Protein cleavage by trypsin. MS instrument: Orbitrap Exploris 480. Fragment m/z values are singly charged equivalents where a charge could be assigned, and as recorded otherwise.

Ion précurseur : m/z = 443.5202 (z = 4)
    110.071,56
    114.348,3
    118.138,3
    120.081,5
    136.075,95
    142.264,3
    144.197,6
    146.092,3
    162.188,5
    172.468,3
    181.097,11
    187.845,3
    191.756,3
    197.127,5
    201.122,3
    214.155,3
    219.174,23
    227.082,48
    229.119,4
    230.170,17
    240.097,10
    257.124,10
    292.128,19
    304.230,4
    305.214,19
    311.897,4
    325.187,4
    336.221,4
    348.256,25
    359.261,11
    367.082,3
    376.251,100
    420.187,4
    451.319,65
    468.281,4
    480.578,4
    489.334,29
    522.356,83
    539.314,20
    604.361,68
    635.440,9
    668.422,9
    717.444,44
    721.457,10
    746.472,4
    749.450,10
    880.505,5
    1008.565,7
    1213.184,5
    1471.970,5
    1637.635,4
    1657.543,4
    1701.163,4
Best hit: (tmtpro)-AIDLYQQIAK(tmtpro) (prob. 0.99)
Modified residues: a TMTpro tag on the N-terminus and a TMTpro tag on K10; Molecular formula: C69[13C]14H137N15[15N]4O22; Theoretical neutral mass: 1770.0537 Da; Precursor error: -1.1 ppm; Cleavages seen: 9 of 9; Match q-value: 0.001
Interpreted peaks: 136.08 (Imm-Y), 201.12 (int ID-CO), 229.12 (int ID), 257.12 (int QQ), 292.13 (int YQ), 305.21 (cleaved tag), 348.26 (a1), 376.25 (b1), 420.19 (int YQQ), 451.32 (y1), 489.33 (b2), 522.36 (y2), 604.36 (b3), 635.44 (y3), 717.44 (b4), 746.47 (y4-NH3), 880.51 (b5), 1008.57 (b6)